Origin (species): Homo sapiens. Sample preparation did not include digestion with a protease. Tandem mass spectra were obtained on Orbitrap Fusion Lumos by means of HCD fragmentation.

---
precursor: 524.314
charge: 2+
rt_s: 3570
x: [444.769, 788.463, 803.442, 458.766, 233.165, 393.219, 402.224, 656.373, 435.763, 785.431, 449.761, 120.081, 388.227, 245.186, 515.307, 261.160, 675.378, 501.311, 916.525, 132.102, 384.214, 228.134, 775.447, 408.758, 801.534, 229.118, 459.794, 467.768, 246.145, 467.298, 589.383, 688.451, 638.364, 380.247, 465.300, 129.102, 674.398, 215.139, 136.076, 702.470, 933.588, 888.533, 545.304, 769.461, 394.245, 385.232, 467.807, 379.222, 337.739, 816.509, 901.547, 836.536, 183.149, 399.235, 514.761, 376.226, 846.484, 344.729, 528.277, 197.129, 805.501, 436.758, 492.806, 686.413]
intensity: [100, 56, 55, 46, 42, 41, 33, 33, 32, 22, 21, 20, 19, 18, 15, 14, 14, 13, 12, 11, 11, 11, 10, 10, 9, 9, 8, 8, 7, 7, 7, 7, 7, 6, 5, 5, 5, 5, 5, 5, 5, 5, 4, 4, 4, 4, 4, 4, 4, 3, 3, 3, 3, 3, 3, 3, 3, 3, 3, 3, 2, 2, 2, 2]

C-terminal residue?
Leucine or isoleucine, L/I.

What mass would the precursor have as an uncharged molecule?
Multiplying (m/z − 1.00728) by 2 gives a neutral mass of 1046.613 Da.

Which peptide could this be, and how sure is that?
ELREKFIL - confident, 99%

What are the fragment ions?
  120.081 Imm-F
  132.102 y1
  215.139 a2
  233.165 int FI-CO
  245.186 y2
  261.160 int FI
  393.219 b6-H2O^2
  394.245 y6-H2O^2
  399.235 b3
  402.224 b6^2
  449.761 b7-H2O^2
  458.766 b7^2
  459.794 y7^2
  515.307 precursor-H2O^2
  528.277 b4
  638.364 b5-H2O
  656.373 b5
  775.447 a6
  785.431 b6-H2O
  788.463 y6-NH3
  803.442 b6
  805.501 y6
  888.533 a7
  901.547 y7-NH3
  916.525 b7
Likely co-fragmented peptide: LPKLHIVQV/2 at m/z 523.84, with y2 246.145, b5 589.383, b6 702.470, b7 801.534, y7 836.536, y8 933.588